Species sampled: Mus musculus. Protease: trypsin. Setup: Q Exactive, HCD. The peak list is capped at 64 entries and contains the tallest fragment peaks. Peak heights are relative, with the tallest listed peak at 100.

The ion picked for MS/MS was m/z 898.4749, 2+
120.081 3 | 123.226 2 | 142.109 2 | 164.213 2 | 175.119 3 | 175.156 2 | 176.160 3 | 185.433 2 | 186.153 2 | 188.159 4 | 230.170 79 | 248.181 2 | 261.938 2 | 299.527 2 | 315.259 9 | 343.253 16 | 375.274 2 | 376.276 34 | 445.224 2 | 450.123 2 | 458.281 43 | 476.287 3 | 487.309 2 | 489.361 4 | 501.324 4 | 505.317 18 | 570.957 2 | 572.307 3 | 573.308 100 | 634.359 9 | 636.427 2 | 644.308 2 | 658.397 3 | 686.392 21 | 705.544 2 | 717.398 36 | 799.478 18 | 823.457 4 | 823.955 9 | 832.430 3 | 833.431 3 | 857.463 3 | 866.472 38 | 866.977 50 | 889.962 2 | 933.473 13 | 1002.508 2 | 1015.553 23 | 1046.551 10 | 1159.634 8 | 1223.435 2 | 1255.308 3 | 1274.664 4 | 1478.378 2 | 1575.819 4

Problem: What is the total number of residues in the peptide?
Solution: 11 residues long.

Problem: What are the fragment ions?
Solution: {"376.276": "y1 +K[TMT6plex]", "505.317": "y2 +E", "634.359": "y3 +E", "343.253": "b1 +[TMT6plex]-L", "458.281": "b2 +D", "573.308": "b3 +D", "686.392": "b4 +I", "799.478": "b5 +L", "1015.553": "b7 +TD", "487.309": "y2-18", "717.398": "y4-64", "832.430": "y5-64", "933.473": "y6-64", "1046.551": "y7-64", "1159.634": "y8-64", "1274.664": "y9-64", "315.259": "a1", "658.397": "a4", "866.472": "p-64(2+)", "889.962": "p-17(2+)", "230.170": "intact tag", "866.977": "p-64(2+) isotope"}

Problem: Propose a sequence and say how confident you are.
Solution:
#1 [TMT6plex]-LDDILTDM[Oxidation]EEK[TMT6plex] (99%)

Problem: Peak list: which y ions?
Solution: y1, y2 and y3.